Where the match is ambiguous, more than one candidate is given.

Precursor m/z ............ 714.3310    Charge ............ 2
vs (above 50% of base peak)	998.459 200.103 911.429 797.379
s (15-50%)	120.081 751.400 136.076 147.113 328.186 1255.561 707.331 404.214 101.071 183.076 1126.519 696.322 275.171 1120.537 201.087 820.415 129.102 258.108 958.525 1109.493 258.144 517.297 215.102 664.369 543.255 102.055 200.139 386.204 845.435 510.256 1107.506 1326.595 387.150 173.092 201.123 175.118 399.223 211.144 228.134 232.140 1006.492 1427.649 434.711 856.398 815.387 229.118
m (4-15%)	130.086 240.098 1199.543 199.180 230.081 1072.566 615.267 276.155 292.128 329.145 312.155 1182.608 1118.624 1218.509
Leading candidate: TAEQSC[+57.0215]SFLEQK - 90%
Mods: carbamidomethylation on C6 | Chemical formula: C59H94N16O23S | Backbone bonds with an ion: 11 of 11 | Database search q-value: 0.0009 | Order not shown by the fragments: none
Fragment ions: immonium Q = 101.071; immonium E = 102.055; immonium F = 120.081; y1-H2O+ = 129.102; y1-NH3+ = 130.086; y1+ = 147.113; b2+ = 173.092; y2-NH3+ = 258.144; y2+ = 275.171; internal AEQ = 329.145; y3-H2O+ = 386.204; y3+ = 404.214; y4+ = 517.297; y5+ = 664.369; y6+ = 751.400; y7+ = 911.429; y8+ = 998.459; y9-NH3+ = 1109.493; y9+ = 1126.519; y10+ = 1255.561; y11+ = 1326.595; precursor+ = 1427.649

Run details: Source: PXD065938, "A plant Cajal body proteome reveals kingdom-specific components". Sample organism: Nicotiana benthamiana. Sample details: material: leaf nuclear fractions and isolated Cajal bodies; extract: fluorescence-activated sorted nuclei and particles, crosslink reversed; method: label-free, Orbitrap Exploris 480, top20 HCD; pooled peak list. The enzyme used for digestion was trypsin. Processing: isotope clusters collapsed and converted to charge 1; other peaks left as measured.